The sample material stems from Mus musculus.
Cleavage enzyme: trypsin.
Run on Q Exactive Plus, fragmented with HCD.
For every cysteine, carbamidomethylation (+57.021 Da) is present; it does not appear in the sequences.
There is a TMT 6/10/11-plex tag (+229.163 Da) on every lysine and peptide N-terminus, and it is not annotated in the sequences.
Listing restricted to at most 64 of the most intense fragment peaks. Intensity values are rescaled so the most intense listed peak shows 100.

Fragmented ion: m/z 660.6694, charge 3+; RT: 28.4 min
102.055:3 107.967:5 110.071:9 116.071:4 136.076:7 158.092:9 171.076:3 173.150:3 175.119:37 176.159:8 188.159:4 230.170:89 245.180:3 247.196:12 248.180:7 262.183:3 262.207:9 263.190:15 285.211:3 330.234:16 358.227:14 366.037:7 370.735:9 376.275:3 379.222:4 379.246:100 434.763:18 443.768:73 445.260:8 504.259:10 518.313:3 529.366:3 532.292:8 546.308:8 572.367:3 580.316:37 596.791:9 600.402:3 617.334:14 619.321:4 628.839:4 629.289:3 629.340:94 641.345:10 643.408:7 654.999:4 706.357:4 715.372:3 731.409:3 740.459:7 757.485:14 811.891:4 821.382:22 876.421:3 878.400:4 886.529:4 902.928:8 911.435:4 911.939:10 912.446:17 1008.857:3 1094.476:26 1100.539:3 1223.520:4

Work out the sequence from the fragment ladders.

The 3+ precursor at m/z 660.6694 corresponds to a neutral mass of 1978.986 Da.

y ladder as read from the C-terminus, with water plus a proton (19.018) as the base:
y1 175.119: +156.101 = R
y? 757.485: +582.366 = an unresolved gap
y? 886.529: +129.044 = E
Gap from the last y ion to MH+: 1093.46 = an unresolved gap

b series read N-terminus first; origin at a proton (1.007):
b1 358.227: +357.220 = Q with the terminal +229.16
b2 445.260: +87.033 = S
b3 532.292: +87.032 = S
b4 619.321: +87.029 = S
b5 706.357: +87.036 = S
b6 821.382: +115.025 = D
b7 878.400: +57.018 = G
b9 1094.476: +216.076 = a mass that would fit D + T, or E + S
b10 1223.520: +129.044 = E

From these steps alone: QSSSSDG[216.076]E[582.366]R.

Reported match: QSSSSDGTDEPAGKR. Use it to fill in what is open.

216.076 Da is TD, whose residues add up to 216.075.
582.366 Da is PAGK[TMT6plex], whose residues add up to 582.369.
Total: 1978.996 Da calculated, 1978.986 Da from the precursor.

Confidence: secure, 99%
Identified fragments: Imm-E (102.055); y1-NH3 (158.092); y1 (175.119); whole tag (230.170); a1 (330.234); b1 (358.227); y5-NH3++ (370.735); y5++ (379.246); y6-H2O++ (434.763); y6++ (443.768); b2 (445.260); b3 (532.292); y3-NH3 (572.367); y9++ (580.316); b4 (619.321); y4-NH3 (643.408); p-NH3+++ (654.999); b5 (706.357); y5-NH3 (740.459); y5 (757.485); y14++ (811.891); b6 (821.382); b7 (878.400); y6 (886.529); b9 (1094.476); b10 (1223.520)